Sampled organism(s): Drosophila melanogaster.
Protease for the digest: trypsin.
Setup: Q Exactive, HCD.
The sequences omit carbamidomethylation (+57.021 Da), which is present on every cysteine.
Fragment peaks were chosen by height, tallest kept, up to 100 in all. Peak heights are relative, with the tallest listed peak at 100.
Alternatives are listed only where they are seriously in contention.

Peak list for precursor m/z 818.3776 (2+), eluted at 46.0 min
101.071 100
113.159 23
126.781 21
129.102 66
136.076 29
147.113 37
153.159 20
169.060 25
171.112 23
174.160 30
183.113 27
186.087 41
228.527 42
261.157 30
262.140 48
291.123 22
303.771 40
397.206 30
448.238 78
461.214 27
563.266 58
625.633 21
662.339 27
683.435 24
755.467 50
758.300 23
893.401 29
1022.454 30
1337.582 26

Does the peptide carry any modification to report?
No.

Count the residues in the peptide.
It contains 15 residues.

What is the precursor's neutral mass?
The expression (m/z − 1.00728) × 2 evaluates to 1634.741 Da.

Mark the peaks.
{"147.113": "y1+", "262.140": "y2+", "448.238": "y4+", "563.266": "y5+", "662.339": "y6+", "893.401": "y8+", "1022.454": "y9+", "1337.582": "y12+", "171.112": "b2+", "129.102": "y1-H2O+", "101.071": "Q immonium"}

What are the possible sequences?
{"IGQSDIECAVDSVDK": "high"}

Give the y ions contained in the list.
y1, y2, y4, y5, y6, y8, y9 and y12.

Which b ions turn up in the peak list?
b2.

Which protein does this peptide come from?
LD43819p (Dmel\CG1416, Q9V9Q4), residues 49 to 63.

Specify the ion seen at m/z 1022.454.
mz=1022.454; ion=y9+; description=the last 9 residues (ECAVDSVDK), charge 1+